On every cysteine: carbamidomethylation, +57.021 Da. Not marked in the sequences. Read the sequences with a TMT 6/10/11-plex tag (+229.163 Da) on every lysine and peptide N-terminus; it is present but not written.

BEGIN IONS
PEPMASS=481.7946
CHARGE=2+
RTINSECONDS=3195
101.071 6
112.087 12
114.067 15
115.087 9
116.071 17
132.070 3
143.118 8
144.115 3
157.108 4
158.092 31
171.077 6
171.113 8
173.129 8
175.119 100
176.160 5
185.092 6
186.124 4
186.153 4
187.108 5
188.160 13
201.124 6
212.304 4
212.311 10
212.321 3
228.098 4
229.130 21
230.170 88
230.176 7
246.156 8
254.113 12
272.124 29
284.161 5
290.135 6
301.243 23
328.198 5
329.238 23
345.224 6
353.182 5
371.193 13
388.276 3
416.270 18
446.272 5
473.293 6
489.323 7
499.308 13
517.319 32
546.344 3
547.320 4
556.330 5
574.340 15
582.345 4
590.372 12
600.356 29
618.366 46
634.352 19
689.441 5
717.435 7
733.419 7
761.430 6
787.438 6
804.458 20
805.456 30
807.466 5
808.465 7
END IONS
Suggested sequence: VSTTVAR
Estimated confidence: 99%
Close rivals: none close
Mods: only the fixed ones; Matched intensity: 68%; Backbone bonds with an ion: 6 of 6; Precursor neutral mass: 961.575 Da
Peak annotations: 175.119: y1; 246.156: y2; 345.224: y3; 446.272: y4; 547.320: y5; 634.352: y6; 329.238: b1; 416.270: b2; 517.319: b3; 618.366: b4; 717.435: b5; 157.108: y1-H2O; 158.092: y1-NH3; 229.130: y2-NH3; 328.198: y3-NH3; 499.308: b3-H2O; 600.356: b4-H2O; 301.243: a1; 388.276: a2; 489.323: a3; 590.372: a4; 689.441: a5; 143.118: int(VA-CO); 171.113: int(VA); 173.129: int(TV-CO); 201.124: int(TV); 272.124: int(STT-H2O); 290.135: int(STT); 112.087: R-NH3 immonium; 230.170: tag ion

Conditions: Sample organism: Drosophila melanogaster. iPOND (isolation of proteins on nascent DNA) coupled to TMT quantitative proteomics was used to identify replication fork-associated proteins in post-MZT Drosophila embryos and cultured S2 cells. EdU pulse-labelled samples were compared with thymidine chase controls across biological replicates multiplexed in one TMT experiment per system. Conditions of this sample: material: whole embryos; time: 3-5 h after egg laying (post-MZT); extract: iPOND streptavidin pull-down of EdU-labelled nascent chromatin; multiplexed conditions: EdU pulse and thymidine chase replicates. Proteins were cut into peptides with trypsin. The fragments were produced by HCD.